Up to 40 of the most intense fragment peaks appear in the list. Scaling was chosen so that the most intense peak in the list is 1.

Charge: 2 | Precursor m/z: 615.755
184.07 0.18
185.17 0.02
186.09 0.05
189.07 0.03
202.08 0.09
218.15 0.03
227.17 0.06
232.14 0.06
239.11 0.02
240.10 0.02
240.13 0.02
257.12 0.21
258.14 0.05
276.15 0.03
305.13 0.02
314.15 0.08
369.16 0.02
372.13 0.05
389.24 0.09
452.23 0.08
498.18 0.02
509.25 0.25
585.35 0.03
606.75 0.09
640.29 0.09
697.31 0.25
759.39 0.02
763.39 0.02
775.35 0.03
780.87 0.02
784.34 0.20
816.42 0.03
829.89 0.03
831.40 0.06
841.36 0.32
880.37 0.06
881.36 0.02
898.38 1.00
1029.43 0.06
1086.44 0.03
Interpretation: GSGMGGSGMGGYGR, confident, 99%
Modifications: none | Formula: C47H75N17O18S2 | Calculated monoisotopic mass: 1229.4917 Da | Share of listed intensity explained: 74% | From protein: Heterogeneous nuclear ribonucleoprotein H3 (HNRNPH3, P31942) | Protein positions: 274-287 | Measured neutral mass: 1229.495 Da
Fragment assignments: 184.07 -> b3-H2O, 189.07 -> internal GM, 202.08 -> b3, 232.14 -> y2, 372.13 -> b5-H2O, 452.23 -> y4, 509.25 -> y5, 606.75 -> precursor-H2O²⁺, 640.29 -> y6, 697.31 -> y7, 784.34 -> y8, 841.36 -> y9, 880.37 -> y10-H2O, 881.36 -> y10-NH3, 898.38 -> y10, 1029.43 -> y11, 1086.44 -> y12

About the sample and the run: The analysed material came from Homo sapiens. For these spectra the fragmentation method was HCD.